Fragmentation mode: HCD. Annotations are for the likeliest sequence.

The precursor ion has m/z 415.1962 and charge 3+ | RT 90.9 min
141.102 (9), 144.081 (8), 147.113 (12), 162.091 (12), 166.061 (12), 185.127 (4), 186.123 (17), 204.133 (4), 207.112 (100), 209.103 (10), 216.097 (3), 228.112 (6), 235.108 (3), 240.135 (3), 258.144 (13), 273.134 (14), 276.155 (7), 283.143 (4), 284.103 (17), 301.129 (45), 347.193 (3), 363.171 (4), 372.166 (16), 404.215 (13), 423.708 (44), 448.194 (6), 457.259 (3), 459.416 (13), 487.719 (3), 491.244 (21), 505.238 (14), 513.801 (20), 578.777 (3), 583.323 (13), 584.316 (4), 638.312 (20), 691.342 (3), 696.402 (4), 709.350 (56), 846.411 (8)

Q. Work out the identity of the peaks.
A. 147.113 is y1 | 276.155 is y2 | 347.193 is y3 | 404.215 is y4 | 491.244 is y5 | 638.312 is y6 | 709.350 is y7 | 846.411 is y8 | 423.708 is y8²⁺ | 505.238 is y9²⁺ | 578.777 is y10²⁺ | 235.108 is b2 | 258.144 is y2-H2O | 691.342 is y7-H2O | 207.112 is a2 | 209.103 is int. HA | 216.097 is int. SGA | 273.134 is int. YH-CO | 301.129 is int. YH | 372.166 is int. YHA | 448.194 is int. FYH

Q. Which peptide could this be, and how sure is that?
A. SFYHAFSGAQ[Deamidated]K 99%